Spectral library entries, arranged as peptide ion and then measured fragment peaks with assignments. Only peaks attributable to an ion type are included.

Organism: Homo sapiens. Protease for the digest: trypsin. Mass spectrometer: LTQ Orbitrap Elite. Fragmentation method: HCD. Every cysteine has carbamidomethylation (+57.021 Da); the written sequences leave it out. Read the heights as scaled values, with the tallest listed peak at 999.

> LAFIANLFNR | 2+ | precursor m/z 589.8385
120.08 999 F immonium
157.13 104 a2
175.12 32 y1
185.13 123 b2
228.13 18 internal NL
233.16 75 internal FI-CO
261.16 27 internal FI
289.16 21 y2
299.17 24 internal IAN
332.20 67 b3
436.23 42 y3
549.31 27 y4
663.36 72 y5
717.37 20 y6-NH3
734.39 286 y6
847.48 115 y7
994.53 98 y8
1065.58 37 y9
Confidence in the match: high